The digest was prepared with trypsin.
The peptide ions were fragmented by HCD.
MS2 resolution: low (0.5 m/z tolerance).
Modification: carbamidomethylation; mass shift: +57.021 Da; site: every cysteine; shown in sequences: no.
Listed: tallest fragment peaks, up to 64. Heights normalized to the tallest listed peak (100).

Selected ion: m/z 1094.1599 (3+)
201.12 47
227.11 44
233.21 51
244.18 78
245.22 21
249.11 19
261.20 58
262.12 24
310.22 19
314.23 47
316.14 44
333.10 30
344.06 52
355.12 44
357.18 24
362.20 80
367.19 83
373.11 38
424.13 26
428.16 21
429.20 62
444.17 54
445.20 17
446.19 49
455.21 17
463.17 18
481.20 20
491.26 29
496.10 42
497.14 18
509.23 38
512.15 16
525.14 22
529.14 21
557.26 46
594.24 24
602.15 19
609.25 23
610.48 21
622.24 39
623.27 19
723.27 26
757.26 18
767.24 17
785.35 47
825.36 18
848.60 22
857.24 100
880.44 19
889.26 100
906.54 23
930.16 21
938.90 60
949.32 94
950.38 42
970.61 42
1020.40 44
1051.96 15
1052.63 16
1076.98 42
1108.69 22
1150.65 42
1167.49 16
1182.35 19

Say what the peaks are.
- 310.22: y2
- 367.19: y3
- 496.10: y4
- 609.25: y5
- 723.27: y6
- 362.20: y6 2+
- 949.32: y8
- 1167.49: y10
- 889.26: y15 2+
- 970.61: y16 2+
- 1051.96: y17 2+
- 1108.69: y18 2+
- 1182.35: y19 2+
- 314.23: b3
- 429.20: b4
- 557.26: b5
- 906.54: b15-H2O 2+
- 497.14: y4 isotope
- 950.38: y8 isotope

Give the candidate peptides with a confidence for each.
1. IAEDQPYTFLYYPNNHM(+15.99)AM(+15.99)PENLEGYK 0.99

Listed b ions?
b3, b4 and b5.

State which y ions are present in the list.
y2, y3, y4, y5, y6, y8, y10, y15, y16, y17, y18 and y19.